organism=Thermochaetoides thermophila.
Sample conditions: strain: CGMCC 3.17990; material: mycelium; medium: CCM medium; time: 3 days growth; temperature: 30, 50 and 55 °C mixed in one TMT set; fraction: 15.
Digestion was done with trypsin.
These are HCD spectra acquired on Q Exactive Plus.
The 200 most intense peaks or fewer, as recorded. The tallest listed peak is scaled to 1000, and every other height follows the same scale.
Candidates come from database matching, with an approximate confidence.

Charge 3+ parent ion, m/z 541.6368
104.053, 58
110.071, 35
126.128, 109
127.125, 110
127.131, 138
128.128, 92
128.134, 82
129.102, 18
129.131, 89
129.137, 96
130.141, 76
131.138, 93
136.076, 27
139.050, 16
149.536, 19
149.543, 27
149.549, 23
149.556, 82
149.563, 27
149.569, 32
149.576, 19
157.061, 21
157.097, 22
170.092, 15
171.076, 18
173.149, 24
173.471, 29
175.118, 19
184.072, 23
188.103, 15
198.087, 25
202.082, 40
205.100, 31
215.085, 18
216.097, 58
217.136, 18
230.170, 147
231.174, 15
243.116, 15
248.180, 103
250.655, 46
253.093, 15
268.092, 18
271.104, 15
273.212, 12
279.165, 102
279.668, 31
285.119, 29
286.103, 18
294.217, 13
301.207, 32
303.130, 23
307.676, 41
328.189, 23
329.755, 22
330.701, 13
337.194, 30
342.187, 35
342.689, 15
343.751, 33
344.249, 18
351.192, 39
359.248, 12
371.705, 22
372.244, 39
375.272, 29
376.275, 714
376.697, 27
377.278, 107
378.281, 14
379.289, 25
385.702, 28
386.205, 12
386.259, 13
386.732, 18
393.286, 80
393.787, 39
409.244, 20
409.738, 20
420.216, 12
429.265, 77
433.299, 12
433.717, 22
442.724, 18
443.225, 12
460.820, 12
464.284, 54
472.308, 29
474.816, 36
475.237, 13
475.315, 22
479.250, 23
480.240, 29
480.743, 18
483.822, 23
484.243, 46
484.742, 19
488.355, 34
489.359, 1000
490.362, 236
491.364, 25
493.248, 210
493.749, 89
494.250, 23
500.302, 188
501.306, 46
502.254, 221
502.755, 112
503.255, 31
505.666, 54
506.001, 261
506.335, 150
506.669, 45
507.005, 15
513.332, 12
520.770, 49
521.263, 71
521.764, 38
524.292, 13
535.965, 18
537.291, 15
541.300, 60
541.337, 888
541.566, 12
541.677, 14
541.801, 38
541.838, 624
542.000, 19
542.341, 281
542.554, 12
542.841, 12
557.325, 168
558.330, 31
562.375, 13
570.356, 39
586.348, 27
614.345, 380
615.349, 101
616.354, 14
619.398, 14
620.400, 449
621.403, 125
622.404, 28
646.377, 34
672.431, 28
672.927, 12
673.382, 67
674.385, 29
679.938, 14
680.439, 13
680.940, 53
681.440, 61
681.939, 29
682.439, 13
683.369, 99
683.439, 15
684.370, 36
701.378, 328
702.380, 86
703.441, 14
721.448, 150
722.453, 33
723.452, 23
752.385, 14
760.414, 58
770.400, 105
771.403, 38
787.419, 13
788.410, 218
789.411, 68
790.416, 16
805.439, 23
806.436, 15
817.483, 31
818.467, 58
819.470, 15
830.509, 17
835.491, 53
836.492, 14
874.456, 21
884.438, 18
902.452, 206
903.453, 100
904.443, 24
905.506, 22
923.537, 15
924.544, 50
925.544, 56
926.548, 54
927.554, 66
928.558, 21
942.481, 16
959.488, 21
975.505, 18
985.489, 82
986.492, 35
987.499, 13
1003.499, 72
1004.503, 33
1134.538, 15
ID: [+229.1629]-AAGAGGSSNTMLK[+229.1629]
Match probability: 0.99
Modifications: a TMT 6/10/11-plex tag on the N-terminus and a TMT 6/10/11-plex tag on K13; Mass error: +1.4 ppm; Share of listed intensity explained: 55%; Protein's organism: Chaetomium thermophilum
What each peak is:
104.05,Imm-M
126.13,reporter ion
127.13,reporter ion
127.13,reporter ion
128.13,reporter ion
128.13,reporter ion
129.13,reporter ion
129.14,reporter ion
130.14,reporter ion
131.14,reporter ion
184.07,SN-H2O internal
188.10,NT-CO internal
198.09,NT-H2O internal
202.08,SN internal
216.10,NT internal
230.17,intact tag
231.17,intact tag 13C
273.21,a1+
285.12,SNT-H2O internal
301.21,b1+
303.13,SNT internal
359.25,y1-NH3+
372.24,b2+
376.28,y1+
377.28,y1+ 13C
378.28,y1+ 13C2
409.24,y5-H2O++
409.74,y5-NH3++
429.27,b3+
472.31,a4+
489.36,y2+
490.36,y2+ 13C
491.36,y2+ 13C2
500.30,b4+
501.31,b4+ 13C
535.97,parent-NH3+++
557.33,b5+
558.33,b5+ 13C
586.35,a6+
614.35,b6+
615.35,b6+ 13C
616.35,b6+ 13C2
620.40,y3+
621.40,y3+ 13C
622.40,y3+ 13C2
673.38,a7+
674.39,a7+ 13C
683.37,b7-H2O+
684.37,b7-H2O+ 13C
701.38,b7+
702.38,b7+ 13C
703.44,y4-H2O+
721.45,y4+
722.45,y4+ 13C
723.45,y4+ 13C2
760.41,a8+
770.40,b8-H2O+
771.40,b8-H2O+ 13C
788.41,b8+
789.41,b8+ 13C
790.42,b8+ 13C2
817.48,y5-H2O+
818.47,y5-NH3+
819.47,y5-NH3+ 13C
835.49,y5+
836.49,y5+ 13C
874.46,a9+
884.44,b9-H2O+
902.45,b9+
903.45,b9+ 13C
975.51,a10+
985.49,b10-H2O+
986.49,b10-H2O+ 13C
987.50,b10-H2O+ 13C2
1003.50,b10+
1004.50,b10+ 13C
1134.54,b11+